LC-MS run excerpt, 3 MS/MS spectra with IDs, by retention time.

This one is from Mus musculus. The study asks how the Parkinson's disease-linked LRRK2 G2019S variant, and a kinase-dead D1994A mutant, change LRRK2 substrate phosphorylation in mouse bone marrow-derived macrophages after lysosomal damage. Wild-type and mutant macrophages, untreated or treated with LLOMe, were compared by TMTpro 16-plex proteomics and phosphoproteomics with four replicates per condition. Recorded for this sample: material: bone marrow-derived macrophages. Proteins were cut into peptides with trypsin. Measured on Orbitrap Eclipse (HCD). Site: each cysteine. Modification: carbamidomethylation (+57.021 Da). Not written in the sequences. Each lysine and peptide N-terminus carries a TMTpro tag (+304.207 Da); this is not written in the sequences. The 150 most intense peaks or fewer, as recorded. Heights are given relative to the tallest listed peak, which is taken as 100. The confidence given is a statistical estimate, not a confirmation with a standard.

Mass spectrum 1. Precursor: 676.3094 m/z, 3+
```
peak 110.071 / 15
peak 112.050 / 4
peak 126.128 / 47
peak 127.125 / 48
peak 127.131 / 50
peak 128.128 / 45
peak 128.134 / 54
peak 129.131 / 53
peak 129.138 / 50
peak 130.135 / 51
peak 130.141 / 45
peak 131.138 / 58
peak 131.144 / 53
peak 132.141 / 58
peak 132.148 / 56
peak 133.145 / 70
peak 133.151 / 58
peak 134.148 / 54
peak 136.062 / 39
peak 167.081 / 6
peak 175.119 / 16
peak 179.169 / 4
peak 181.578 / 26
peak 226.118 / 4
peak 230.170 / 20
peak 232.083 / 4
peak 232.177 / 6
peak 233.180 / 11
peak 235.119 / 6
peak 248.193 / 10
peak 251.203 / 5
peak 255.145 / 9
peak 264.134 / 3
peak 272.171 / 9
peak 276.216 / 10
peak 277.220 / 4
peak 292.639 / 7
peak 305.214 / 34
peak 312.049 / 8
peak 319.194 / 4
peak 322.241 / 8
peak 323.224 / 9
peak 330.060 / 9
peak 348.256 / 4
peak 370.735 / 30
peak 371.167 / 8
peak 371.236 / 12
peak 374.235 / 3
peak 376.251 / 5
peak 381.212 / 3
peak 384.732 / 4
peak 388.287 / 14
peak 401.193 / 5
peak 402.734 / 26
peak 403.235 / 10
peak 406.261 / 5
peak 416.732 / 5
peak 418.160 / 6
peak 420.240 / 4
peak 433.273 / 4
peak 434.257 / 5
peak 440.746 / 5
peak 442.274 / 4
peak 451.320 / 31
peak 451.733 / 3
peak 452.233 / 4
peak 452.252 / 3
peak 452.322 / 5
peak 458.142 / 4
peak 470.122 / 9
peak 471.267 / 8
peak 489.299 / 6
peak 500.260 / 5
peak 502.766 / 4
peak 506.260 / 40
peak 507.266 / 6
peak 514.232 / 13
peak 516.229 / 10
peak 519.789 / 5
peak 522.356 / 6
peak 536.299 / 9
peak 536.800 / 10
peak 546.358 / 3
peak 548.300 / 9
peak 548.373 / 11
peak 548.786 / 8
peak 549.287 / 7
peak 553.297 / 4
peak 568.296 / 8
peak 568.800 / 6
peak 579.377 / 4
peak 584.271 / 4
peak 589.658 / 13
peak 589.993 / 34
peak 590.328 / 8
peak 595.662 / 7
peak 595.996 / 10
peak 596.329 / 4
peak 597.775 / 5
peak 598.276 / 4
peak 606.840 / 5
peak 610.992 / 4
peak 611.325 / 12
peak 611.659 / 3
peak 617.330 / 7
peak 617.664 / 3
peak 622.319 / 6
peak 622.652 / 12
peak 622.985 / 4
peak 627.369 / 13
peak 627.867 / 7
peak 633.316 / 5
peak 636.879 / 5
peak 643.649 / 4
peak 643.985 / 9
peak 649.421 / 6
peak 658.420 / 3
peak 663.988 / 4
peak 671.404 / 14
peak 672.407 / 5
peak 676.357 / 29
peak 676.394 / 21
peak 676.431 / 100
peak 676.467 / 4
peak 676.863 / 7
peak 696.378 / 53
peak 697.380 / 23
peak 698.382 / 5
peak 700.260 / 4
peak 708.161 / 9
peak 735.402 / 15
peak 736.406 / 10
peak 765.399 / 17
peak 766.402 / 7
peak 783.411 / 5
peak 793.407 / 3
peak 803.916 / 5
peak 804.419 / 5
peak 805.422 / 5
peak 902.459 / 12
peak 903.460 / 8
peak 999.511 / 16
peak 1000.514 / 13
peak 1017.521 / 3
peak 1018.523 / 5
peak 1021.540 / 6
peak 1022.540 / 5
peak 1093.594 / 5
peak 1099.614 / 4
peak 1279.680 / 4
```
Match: M[Oxidation]TLS[Phospho]PPHS[Phospho]PQGAAPR
P(correct): 98%
Next best: n/a
Molecular formula: C74[13C]7H134N22[15N]2O30P2S | Error: -0.3 ppm | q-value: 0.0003 | Stretches of unproven order: L3-S4, P5-S8, P9-Q10, G11-A13
Annotation: 175.119 y1, 272.171 y2, 471.267 y5, 696.378 y7, 597.775 y11²⁺, 452.252 b1, 553.297 b2, 255.145 y2-NH3, 765.399 y8-H3PO4, 902.459 y9-H3PO4, 451.733 y9-H3PO4²⁺, 999.511 y10-H3PO4, 500.260 y10-H3PO4²⁺, 548.786 y11-H3PO4²⁺, 489.299 b2-CH4SO, 735.402 b4-H3PO4, 643.649 p-H3PO4³⁺, 110.071 imm. H, 305.214 cleaved tag, 126.128 reporter ion, 127.125 reporter ion, 127.131 reporter ion, 128.128 reporter ion, 128.134 reporter ion, 129.131 reporter ion, 129.138 reporter ion, 130.135 reporter ion, 130.141 reporter ion, 131.138 reporter ion, 131.144 reporter ion, 132.141 reporter ion, 132.148 reporter ion, 133.145 reporter ion, 133.151 reporter ion, 134.148 reporter ion, 549.287 y11-H3PO4²⁺+i, 598.276 y11²⁺+i, 697.380 y7+i, 698.382 y7+2i, 736.406 b4-H3PO4+i, 766.402 y8-H3PO4+i, 903.460 y9-H3PO4+i, 1000.514 y10-H3PO4+i

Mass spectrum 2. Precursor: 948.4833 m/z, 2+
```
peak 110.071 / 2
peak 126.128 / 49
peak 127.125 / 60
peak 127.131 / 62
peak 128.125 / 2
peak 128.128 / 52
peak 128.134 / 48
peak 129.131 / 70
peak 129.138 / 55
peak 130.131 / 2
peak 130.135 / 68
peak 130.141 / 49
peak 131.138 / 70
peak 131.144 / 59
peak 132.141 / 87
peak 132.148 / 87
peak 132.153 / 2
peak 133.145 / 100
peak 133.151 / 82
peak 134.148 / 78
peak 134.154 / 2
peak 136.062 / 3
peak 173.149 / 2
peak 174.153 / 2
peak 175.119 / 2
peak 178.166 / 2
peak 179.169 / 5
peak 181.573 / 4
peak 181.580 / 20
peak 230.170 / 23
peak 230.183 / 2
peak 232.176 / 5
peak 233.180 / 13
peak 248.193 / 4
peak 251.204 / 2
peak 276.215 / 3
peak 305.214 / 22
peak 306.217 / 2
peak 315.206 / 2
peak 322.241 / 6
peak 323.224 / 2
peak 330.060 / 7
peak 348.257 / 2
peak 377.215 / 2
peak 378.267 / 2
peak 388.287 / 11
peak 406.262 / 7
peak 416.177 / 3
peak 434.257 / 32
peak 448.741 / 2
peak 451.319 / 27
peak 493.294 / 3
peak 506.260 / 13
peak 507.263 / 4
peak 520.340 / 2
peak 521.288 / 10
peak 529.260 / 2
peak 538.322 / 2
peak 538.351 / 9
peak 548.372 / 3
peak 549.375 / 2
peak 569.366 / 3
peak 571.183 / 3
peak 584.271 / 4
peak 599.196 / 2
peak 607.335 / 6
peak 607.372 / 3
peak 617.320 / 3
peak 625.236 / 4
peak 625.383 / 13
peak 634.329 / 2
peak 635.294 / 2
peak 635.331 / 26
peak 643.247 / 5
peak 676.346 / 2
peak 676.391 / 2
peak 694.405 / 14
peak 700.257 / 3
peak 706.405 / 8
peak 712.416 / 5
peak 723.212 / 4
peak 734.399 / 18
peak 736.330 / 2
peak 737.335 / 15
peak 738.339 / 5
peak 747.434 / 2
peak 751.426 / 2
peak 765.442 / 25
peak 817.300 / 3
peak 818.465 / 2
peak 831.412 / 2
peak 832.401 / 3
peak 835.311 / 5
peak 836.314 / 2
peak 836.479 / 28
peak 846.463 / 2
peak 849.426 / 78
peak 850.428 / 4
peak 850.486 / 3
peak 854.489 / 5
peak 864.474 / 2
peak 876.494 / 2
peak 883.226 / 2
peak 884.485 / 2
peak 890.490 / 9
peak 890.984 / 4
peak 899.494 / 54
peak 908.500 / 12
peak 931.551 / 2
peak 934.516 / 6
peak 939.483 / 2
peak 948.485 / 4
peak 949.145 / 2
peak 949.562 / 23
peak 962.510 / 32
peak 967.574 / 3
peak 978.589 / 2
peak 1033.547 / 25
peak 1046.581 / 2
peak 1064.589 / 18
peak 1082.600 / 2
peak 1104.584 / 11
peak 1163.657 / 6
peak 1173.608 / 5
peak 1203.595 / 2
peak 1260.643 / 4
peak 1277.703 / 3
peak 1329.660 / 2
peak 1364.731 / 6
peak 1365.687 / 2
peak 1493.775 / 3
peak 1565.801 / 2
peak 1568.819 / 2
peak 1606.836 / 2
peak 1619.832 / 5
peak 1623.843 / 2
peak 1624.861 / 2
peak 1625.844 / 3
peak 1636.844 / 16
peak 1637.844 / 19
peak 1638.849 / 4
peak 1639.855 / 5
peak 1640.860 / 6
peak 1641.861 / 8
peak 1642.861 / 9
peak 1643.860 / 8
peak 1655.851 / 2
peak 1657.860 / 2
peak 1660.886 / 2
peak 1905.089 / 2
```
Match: ESNVDIAAS[Phospho]SSK
P(correct): 98%
Next best: n/a
Molecular formula: C64[13C]14H133N16[15N]4O31P | Error: -0.7 ppm | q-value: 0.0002 | Stretches of unproven order: none
Annotation: 451.319 y1, 538.351 y2, 625.383 y3, 434.257 b1, 521.288 b2, 635.331 b3, 734.399 b4, 849.426 b5, 962.510 b6, 1033.547 b7, 1104.584 b8, 520.340 y2-H2O, 607.372 y3-H2O, 694.405 y4-H3PO4, 765.442 y5-H3PO4, 836.479 y6-H3PO4, 1064.589 y8-H3PO4, 1163.657 y9-H3PO4, 1277.703 y10-H3PO4, 1364.731 y11-H3PO4, 617.320 b3-H2O, 831.412 b5-H2O, 832.401 b5-NH3, 1173.608 b9-H3PO4, 1260.643 b10-H3PO4, 406.262 a1, 493.294 a2, 607.335 a3, 706.405 a4, 934.516 a6, 899.494 p-H3PO4²⁺, 939.483 p-H2O²⁺, 948.485 p²⁺, 416.177 internal SNVD, 305.214 cleaved tag, 126.128 reporter ion, 127.125 reporter ion, 127.131 reporter ion, 128.125 reporter ion, 128.128 reporter ion, 128.134 reporter ion, 129.131 reporter ion, 129.138 reporter ion, 130.131 reporter ion, 130.135 reporter ion, 130.141 reporter ion, 131.138 reporter ion, 131.144 reporter ion, 132.141 reporter ion, 132.148 reporter ion, 132.153 reporter ion, 133.145 reporter ion, 133.151 reporter ion, 134.148 reporter ion, 134.154 reporter ion, 306.217 cleaved tag+i, 850.428 b5+i

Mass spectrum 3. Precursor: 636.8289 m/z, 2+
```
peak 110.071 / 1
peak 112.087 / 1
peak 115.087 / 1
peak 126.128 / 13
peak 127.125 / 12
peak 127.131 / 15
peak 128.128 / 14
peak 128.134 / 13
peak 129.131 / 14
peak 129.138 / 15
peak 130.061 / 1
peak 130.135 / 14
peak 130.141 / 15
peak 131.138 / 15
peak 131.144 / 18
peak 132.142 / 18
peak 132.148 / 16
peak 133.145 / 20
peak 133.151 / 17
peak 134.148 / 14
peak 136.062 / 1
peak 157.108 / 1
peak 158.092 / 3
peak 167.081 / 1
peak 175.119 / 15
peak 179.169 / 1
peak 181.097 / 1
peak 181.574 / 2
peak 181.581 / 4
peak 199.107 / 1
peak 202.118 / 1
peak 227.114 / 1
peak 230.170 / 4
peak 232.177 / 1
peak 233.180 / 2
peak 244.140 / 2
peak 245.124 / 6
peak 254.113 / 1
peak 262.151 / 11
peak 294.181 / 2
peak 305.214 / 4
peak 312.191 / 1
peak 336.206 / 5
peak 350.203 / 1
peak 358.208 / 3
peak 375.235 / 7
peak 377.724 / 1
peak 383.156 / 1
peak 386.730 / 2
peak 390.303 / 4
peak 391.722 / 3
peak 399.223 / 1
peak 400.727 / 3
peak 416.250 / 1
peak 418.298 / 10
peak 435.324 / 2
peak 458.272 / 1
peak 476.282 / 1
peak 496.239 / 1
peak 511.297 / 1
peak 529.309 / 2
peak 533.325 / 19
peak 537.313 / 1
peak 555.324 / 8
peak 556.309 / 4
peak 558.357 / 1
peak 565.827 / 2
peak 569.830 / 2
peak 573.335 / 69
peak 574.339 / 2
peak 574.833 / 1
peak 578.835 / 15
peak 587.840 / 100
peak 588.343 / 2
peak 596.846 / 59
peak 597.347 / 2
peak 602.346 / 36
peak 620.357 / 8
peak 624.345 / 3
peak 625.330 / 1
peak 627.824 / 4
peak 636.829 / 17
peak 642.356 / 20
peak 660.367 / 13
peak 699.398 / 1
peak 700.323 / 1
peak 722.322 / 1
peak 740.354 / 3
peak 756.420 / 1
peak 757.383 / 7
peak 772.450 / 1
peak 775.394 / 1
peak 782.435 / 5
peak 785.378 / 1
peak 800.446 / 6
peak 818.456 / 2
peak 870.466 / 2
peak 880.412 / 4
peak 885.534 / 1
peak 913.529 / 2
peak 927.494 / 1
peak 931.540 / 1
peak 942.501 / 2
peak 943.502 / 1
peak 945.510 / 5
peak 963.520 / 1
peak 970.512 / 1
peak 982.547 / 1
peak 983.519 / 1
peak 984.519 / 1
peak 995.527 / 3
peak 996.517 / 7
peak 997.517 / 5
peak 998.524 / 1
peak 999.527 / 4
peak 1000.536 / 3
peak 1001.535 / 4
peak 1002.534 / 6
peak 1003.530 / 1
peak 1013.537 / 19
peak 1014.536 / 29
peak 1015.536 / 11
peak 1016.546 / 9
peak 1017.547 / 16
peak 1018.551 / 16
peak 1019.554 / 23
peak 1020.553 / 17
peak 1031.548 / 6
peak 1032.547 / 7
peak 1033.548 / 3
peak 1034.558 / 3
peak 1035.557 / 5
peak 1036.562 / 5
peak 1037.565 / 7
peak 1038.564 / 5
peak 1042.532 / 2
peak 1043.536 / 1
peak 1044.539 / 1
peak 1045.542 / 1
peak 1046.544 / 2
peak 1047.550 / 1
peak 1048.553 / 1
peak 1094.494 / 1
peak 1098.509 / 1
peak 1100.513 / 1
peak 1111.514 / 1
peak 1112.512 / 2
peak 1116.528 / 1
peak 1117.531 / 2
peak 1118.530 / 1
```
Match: LDS[Phospho]PTLSR
P(correct): 99%
Next best: n/a
Molecular formula: C45[13C]7H91N12[15N]2O20P | Error: -1.2 ppm | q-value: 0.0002 | Stretches of unproven order: none
Annotation: 175.119 y1, 262.151 y2, 375.235 y3, 476.282 y4, 573.335 y5, 418.298 b1, 533.325 b2, 700.323 b3, 157.108 y1-H2O, 158.092 y1-NH3, 244.140 y2-H2O, 245.124 y2-NH3, 358.208 y3-NH3, 458.272 y4-H2O, 555.324 y5-H2O, 556.309 y5-NH3, 642.356 y6-H3PO4, 722.322 y6-H2O, 757.383 y7-H3PO4, 602.346 b3-H3PO4, 699.398 b4-H3PO4, 800.446 b5-H3PO4, 880.412 b5-H2O, 913.529 b6-H3PO4, 390.303 a1, 587.840 p-H3PO4²⁺, 627.824 p-H2O²⁺, 636.829 p²⁺, 181.097 internal PT-H2O, 199.107 internal PT, 294.181 internal PTL-H2O, 312.191 internal PTL, 399.223 internal PTLS, 112.087 imm. R-NH3, 305.214 cleaved tag, 126.128 reporter ion, 127.125 reporter ion, 127.131 reporter ion, 128.128 reporter ion, 128.134 reporter ion, 129.131 reporter ion, 129.138 reporter ion, 130.135 reporter ion, 130.141 reporter ion, 131.138 reporter ion, 131.144 reporter ion, 132.142 reporter ion, 132.148 reporter ion, 133.145 reporter ion, 133.151 reporter ion, 134.148 reporter ion, 574.339 y5+i, 588.343 p-H3PO4²⁺+i